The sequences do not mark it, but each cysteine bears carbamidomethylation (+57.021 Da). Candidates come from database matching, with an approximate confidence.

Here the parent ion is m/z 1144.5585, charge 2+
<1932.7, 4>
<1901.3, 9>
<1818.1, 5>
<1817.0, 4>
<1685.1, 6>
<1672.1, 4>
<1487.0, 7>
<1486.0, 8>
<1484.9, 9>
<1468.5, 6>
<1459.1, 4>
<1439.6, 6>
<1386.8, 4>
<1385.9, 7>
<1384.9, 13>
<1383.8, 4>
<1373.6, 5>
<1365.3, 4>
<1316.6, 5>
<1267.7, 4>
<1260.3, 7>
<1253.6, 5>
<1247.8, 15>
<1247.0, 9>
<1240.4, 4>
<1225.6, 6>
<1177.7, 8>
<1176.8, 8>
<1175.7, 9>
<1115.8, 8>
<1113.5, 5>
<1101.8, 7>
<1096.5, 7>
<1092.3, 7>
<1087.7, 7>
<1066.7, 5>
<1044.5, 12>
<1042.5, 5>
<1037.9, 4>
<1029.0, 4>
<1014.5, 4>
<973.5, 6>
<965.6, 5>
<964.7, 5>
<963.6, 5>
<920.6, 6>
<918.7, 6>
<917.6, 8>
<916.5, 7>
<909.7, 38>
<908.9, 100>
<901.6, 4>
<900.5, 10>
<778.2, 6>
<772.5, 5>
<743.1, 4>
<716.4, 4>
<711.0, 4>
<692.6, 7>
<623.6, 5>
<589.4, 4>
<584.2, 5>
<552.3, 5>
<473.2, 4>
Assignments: 473.2 b4, 552.3 b5-H2O, 589.4 y5, 692.6 y12^2+, 743.1 y13^2+, 908.9 y16^2+, 916.5 y8, 1014.5 a9, 1042.5 b9, 1044.5 y9, 1113.5 b10, 1175.7 y10, 1176.8 y10 isotope, 1247.0 y11, 1383.8 y12, 1484.9 y13, 1486.0 y13 isotope
Likeliest peptide: (ac)-DSLDPSFTHAMQLLTAEIEK
ID confidence: 80%
Other candidates: something else [20%]
Observed mass: 2287.102 Da

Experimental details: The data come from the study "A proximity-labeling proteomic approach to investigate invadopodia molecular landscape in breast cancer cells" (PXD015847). Biological source: Homo sapiens. The sample: strain: MDA-MB-231; material: cells; extract: avidin pulldown of biotinylated proteins. The proteins had been digested by trypsin. The spectra were recorded on LTQ Orbitrap Velos. Fragments were measured at unit resolution, so match them within 0.5 m/z.